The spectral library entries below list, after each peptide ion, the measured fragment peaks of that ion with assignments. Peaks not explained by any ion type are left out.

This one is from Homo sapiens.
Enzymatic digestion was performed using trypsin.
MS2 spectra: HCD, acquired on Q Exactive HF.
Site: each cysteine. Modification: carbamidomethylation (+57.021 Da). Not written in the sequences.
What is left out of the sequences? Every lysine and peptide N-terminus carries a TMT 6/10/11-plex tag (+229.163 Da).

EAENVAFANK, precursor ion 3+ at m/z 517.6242
120.081 = 60 imm F
191.118 = 10 int. AF-CO
219.113 = 5 int. AF
230.170 = 83 cleaved tag
331.217 = 5 a1
358.265 = 5 y1-H2O
359.211 = 12 b1
376.275 = 39 y1
402.254 = 4 a2
430.250 = 20 b2
473.292 = 8 y2-NH3
490.318 = 28 y2
531.298 = 8 a3
544.329 = 5 y3-NH3
559.293 = 37 b3
561.356 = 26 y3
588.319 = 3 y9-NH3²⁺
645.340 = 14 a4
673.335 = 100 b4
708.424 = 15 y4
744.408 = 10 a5
772.403 = 20 b5
843.441 = 13 b6
ID confidence: very high, 99%

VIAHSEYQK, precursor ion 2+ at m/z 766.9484
110.072 = 17 imm H
185.128 = 2 int. IA
209.103 = 4 int. AH
225.098 = 3 int. HS
230.170 = 100 cleaved tag
301.244 = 29 a1
329.238 = 45 b1
376.276 = 18 y1
414.328 = 6 a2
442.323 = 35 b2
485.365 = 5 a3
487.308 = 2 y2-NH3
504.334 = 11 y2
513.360 = 27 b3
622.424 = 8 a4
650.419 = 11 b4
667.398 = 12 y3
737.451 = 6 b5
796.442 = 7 y4
838.499 = 3 a6
866.493 = 5 b6
883.472 = 22 y5
1001.563 = 3 a7
1020.531 = 13 y6
1029.556 = 3 b7
1091.570 = 8 y7
1204.650 = 6 y8
ID confidence: very high, 99%

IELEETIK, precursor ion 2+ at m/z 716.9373
197.128 = 2 int. TI-H2O
215.139 = 3 int. TI
230.170 = 100 cleaved tag
243.134 = 4 int. EL
315.259 = 21 a1
343.254 = 21 b1
376.275 = 40 y1
444.302 = 7 a2
472.297 = 39 b2
489.360 = 11 y2
557.386 = 4 a3
585.381 = 14 b3
590.408 = 13 y3
686.428 = 6 a4
701.440 = 2 y4-H2O
707.931 = 2 p-H2O²⁺
714.423 = 19 b4
719.450 = 11 y4
815.472 = 6 a5
830.484 = 2 y5-H2O
843.466 = 22 b5
848.493 = 8 y5
916.519 = 4 a6
926.503 = 8 b6-H2O
944.514 = 16 b6
961.577 = 8 y6
1039.587 = 4 b7-H2O
1057.599 = 3 b7
1072.609 = 3 y7-H2O
1090.619 = 9 y7
ID confidence: very high, 99%